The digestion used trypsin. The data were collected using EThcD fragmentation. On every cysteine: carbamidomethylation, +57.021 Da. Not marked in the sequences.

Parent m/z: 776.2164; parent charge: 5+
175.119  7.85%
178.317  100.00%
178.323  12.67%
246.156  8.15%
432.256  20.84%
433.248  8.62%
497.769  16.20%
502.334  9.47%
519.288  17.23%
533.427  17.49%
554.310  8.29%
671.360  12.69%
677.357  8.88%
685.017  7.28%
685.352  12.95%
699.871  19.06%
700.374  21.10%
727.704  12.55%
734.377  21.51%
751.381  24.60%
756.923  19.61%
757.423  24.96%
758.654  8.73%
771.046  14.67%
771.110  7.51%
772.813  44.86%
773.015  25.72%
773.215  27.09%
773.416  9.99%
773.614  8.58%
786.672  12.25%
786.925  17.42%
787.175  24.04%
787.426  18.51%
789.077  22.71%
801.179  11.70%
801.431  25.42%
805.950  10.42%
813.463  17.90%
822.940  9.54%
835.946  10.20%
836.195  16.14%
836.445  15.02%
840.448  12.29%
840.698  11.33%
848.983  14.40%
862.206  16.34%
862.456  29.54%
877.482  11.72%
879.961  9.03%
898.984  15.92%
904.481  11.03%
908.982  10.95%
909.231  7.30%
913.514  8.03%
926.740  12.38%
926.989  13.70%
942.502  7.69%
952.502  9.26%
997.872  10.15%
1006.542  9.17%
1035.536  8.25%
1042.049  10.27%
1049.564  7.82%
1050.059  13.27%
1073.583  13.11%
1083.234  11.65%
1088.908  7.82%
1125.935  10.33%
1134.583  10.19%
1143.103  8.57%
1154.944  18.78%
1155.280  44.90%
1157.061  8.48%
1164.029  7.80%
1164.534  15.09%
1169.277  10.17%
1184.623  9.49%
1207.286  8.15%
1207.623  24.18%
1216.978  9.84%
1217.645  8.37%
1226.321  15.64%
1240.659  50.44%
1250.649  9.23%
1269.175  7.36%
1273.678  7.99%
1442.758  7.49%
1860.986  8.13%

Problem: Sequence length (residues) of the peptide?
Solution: Its length is 37 residues.

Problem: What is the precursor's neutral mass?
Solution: 3876.046 Da, where the mass equals 5 times (m/z − 1.00728).

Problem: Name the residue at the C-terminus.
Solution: Arginine, i.e. R.

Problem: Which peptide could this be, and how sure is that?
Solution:
* LKDKEHPELFSGLVWSGEQALPLGLIDGLGSASSVAR [very high, 99%]

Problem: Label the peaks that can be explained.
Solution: y(1) at 175.119, y(2) at 246.156, y(4) at 432.256, c(7)^2 at 433.248, c(8)^2 at 497.769, c(4) at 502.334, y(5) at 519.288, c(9)^2 at 554.310, c(11)^2 at 671.360, y(7) at 677.357, b(18)^3 at 685.017, b(18)^3 iso1 at 685.352, c(12)^2 at 699.871, c(12)^2 iso1 at 700.374, b(19)^3 at 727.704, y(8) at 734.377, b(20)^3 at 751.381, y(16)^2 at 756.923, y(16)^2 iso1 at 757.423, p-NH3^5 at 772.813, p-NH3^5 iso1 at 773.015, p-NH3^5 iso2 at 773.215, p-NH3^5 iso3 at 773.416, b(21)^3 at 789.077, c(14)^2 at 805.950, y(17)^2 at 813.463, y(18)^2 at 848.983, c(15)^2 at 898.984, y(10) at 904.481, c(16)^2 at 942.502, c(18)^2 at 1035.536, y(22)^2 at 1049.564, y(22)^2 iso1 at 1050.059, z(32)^3 at 1083.234, c(32)^3 at 1125.935, z(23)^2 at 1134.583, c(33)^3 at 1154.944, c(33)^3 iso1 at 1155.280, z(35)^3 at 1207.286, z(35)^3 iso1 at 1207.623, c(35)^3 at 1216.978, z(25)^2 at 1240.659, z(26)^2 at 1269.175, z(29)^2 at 1442.758

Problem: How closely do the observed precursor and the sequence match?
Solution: Taking 776.2157 as the calculated m/z, the error equals +0.9 ppm.

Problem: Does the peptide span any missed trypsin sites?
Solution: Yes, 2: after K2 and K4.

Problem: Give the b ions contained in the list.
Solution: b18, b19, b20 and b21.

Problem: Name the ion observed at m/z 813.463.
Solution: m/z 813.463 is due to y(17)^2, that is, the last 17 residues (LPLGLIDGLGSASSVAR), charge 2+.